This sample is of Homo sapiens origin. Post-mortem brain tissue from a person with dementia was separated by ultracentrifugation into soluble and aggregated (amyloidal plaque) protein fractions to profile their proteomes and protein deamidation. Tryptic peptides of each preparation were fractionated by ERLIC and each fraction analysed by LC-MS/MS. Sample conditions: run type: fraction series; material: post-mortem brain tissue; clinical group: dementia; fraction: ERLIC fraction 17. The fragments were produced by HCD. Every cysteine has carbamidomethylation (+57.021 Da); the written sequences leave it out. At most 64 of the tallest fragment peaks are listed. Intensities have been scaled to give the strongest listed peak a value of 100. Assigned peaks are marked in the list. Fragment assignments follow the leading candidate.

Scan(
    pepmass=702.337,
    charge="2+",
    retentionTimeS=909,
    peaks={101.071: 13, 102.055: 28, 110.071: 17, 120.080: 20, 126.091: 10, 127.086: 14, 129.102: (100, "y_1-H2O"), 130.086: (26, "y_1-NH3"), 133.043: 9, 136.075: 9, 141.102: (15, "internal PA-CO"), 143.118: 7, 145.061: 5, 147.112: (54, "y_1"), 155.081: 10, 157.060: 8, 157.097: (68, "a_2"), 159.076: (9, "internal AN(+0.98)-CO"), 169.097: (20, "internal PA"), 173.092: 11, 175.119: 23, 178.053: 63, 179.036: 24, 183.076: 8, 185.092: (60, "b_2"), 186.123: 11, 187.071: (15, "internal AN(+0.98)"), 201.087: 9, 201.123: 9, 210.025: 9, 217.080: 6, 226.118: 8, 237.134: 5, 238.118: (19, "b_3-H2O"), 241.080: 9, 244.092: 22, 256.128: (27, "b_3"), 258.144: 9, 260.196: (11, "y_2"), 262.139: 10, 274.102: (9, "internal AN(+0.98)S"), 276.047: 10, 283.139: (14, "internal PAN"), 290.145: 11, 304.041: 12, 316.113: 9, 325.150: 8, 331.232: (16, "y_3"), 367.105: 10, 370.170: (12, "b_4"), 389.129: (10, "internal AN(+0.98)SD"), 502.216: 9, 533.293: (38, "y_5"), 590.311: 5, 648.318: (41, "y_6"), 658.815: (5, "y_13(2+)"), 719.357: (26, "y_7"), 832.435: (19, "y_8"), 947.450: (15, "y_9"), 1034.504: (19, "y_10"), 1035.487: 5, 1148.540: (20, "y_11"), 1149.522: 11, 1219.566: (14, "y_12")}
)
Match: SPANSDLAN(+0.98)SDALK
Match confidence: firm, 99%
Other contenders: none found
Modifications: deamidation on N9 | Calculated mass: 1402.6576 Da | Share of listed intensity explained: 59% | Bond coverage: 12 of 13 | Protein's organism: Homo sapiens